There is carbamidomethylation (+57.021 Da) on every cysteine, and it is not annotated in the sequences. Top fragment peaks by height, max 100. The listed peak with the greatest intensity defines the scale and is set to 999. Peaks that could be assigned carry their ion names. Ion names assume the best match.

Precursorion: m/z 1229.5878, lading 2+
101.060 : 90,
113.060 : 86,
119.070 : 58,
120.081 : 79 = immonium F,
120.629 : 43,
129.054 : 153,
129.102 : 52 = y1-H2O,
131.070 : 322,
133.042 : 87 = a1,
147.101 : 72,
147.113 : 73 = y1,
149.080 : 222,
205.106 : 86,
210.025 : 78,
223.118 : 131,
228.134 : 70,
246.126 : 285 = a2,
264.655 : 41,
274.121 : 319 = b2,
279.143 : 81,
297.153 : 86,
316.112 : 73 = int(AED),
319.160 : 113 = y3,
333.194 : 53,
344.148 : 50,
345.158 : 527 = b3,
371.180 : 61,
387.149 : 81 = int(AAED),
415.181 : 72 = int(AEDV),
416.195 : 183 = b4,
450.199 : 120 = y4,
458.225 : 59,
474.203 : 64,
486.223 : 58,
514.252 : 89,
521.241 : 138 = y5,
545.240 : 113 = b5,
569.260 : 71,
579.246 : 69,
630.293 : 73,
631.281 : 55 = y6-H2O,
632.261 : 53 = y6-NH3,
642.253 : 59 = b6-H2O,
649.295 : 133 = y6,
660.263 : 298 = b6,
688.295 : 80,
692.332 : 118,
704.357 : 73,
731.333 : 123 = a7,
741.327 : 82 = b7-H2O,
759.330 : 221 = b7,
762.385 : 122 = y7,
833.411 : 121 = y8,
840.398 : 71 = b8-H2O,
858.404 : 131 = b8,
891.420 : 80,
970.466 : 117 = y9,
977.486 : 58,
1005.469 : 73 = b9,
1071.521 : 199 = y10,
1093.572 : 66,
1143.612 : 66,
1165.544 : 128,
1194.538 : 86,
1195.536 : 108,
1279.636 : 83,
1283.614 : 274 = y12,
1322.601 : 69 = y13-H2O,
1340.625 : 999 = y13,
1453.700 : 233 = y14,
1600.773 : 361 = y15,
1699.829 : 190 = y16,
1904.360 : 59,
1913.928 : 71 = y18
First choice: CLAAEDVVFIGPDTHAIQAMGDK, 99%
Monoisotopic mass: 2457.1668 Da | Mass error: -2.4 ppm | Bond coverage: 19 of 22 | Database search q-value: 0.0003 | Protein match: Propionyl-CoA carboxylase alpha chain, mitochondrial (PCCA, P05165) | Precursor neutral mass: 2457.161 Da | Order taken from the database: C1-L2, P12-D13, G21-D22

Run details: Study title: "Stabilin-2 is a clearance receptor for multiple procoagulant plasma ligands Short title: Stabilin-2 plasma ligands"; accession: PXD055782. Sample origin: Homo sapiens. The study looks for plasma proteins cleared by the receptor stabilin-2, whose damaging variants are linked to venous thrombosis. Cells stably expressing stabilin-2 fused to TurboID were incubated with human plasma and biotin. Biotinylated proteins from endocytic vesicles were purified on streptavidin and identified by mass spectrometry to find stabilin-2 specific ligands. Experimental condition: material: cultured cells incubated with human plasma; treatment: human plasma and biotin (TurboID proximity labeling); extract: streptavidin pull-down of biotinylated proteins. Protease: trypsin. Tandem mass spectra were obtained on Q Exactive by means of HCD fragmentation.